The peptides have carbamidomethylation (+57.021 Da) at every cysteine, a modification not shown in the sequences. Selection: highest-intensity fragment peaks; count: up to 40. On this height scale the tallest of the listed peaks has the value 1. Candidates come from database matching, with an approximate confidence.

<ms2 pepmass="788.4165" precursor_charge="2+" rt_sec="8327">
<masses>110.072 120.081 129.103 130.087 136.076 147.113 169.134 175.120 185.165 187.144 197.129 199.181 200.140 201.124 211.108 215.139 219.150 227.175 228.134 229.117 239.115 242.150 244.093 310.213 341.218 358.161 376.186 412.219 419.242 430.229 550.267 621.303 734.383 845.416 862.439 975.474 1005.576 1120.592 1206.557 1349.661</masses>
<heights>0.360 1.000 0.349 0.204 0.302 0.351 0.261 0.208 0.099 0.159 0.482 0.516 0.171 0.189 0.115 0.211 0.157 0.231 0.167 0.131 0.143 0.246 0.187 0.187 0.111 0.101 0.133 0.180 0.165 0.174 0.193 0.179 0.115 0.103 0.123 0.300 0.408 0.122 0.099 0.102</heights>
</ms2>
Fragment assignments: a2 at 199.181 | y1 at 147.113 | y1-18 at 129.103 | internal LAG at 242.150 | b2 at 227.175 | y1-17 at 130.087 | y5 at 550.267 | y6 at 621.303 | y8 at 862.439 | y7 at 734.383 | y8-17 at 845.416 | y12 at 1349.661
Leading candidate: LIQDMIQLAGSQMK (0.90)
Matched intensity: 30%
Organism: Caenorhabditis elegans
Precursor neutral mass: 1574.818 Da

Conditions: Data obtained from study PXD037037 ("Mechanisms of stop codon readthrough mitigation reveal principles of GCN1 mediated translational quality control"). Species in the dataset: Caenorhabditis elegans and Homo sapiens. Proteins were digested with trypsin. Instrument: Q Exactive HF (fragmentation by HCD).